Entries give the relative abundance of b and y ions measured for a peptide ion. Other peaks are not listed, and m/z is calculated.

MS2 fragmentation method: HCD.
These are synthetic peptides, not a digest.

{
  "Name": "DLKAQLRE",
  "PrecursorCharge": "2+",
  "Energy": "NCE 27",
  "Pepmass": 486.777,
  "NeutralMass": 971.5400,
  "data": [[148.0604, 20, "y1"], [229.1183, 60, "b2"], [304.1616, 40, "y2"], [357.2133, 20, "b3"], [372.7218, 730, "y6(2+)"], [413.2507, 70, "b7(2+)"], [417.2456, 80, "y3"], [428.2504, 80, "b4"], [429.2638, 520, "y7(2+)"], [545.3042, 230, "y4"], [556.3090, 20, "b5"], [616.3413, 1000, "y5"], [669.3930, 10, "b6"], [744.4363, 330, "y6"]]
}

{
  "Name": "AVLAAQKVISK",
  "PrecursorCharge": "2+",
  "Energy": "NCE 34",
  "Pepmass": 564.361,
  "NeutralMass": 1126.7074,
  "data": [[147.1128, 170, "y1"], [171.1128, 850, "b2"], [234.1448, 390, "y2"], [284.1969, 510, "b3"], [347.2289, 150, "y3"], [351.7291, 10, "y6(2+)"], [355.2340, 160, "b4"], [387.2476, 180, "y7(2+)"], [422.7662, 430, "y8(2+)"], [426.2711, 60, "b5"], [446.2973, 150, "y4"], [479.3082, 960, "y9(2+)"], [528.8424, 120, "y10(2+)"], [554.3297, 40, "b6"], [574.3923, 190, "y5"], [682.4246, 50, "b7"], [702.4509, 280, "y6"], [773.4880, 790, "y7"], [781.4930, 200, "b8"], [844.5251, 1000, "y8"], [894.5771, 130, "b9"], [957.6091, 760, "y9"], [981.6091, 20, "b10"], [1056.6776, 10, "y10"]]
}

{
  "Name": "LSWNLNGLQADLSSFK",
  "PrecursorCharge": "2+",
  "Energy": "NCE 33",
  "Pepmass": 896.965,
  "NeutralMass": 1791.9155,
  "data": [[147.1128, 150, "y1"], [201.1234, 80, "b2"], [294.1812, 160, "y2"], [381.2133, 250, "y3"], [387.2027, 50, "b3"], [468.2453, 420, "y4"], [501.2456, 290, "b4"], [581.3293, 380, "y5"], [614.3297, 160, "b5"], [696.3563, 320, "y6"], [767.3934, 470, "y7"], [796.9070, 50, "y14(2+)"], [895.4520, 480, "y8"], [1008.5360, 180, "y9"], [1065.5575, 790, "y10"], [1179.6005, 1000, "y11"], [1292.6844, 390, "y12"], [1406.7274, 290, "y13"]]
}

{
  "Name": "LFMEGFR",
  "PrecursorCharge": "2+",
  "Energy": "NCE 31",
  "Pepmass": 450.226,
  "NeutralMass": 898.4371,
  "data": [[175.1190, 80, "y1"], [261.1598, 170, "b2"], [379.2088, 220, "y3"], [508.2514, 280, "y4"], [639.2919, 1000, "y5"], [786.3604, 350, "y6"]]
}

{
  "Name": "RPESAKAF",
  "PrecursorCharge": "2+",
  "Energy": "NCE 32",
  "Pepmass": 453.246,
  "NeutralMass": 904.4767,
  "data": [[166.0863, 820, "y1"], [237.1234, 430, "y2"], [254.1611, 80, "b2"], [370.7061, 810, "b7(2+)"], [383.2037, 90, "b3"], [470.2358, 160, "b4"], [541.2729, 880, "b5"], [652.3301, 190, "y6"], [669.3679, 1000, "b6"], [740.4050, 130, "b7"]]
}

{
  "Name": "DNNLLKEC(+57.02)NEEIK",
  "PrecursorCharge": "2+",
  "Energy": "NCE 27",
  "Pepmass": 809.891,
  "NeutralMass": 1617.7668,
  "data": [[147.1128, 500, "y1"], [230.0771, 500, "b2"], [260.1969, 667, "y2"], [344.1201, 667, "b3"], [457.2041, 1000, "b4"], [570.2882, 333, "b5"], [680.2959, 167, "b11(2+)"], [695.3558, 333, "y11(2+)"], [752.3772, 1000, "y12(2+)"], [792.3557, 500, "y6"], [827.4258, 167, "b7"], [921.3982, 833, "y7"], [1049.4932, 1000, "y8"], [1162.5773, 667, "y9"], [1359.5845, 333, "b11"]]
}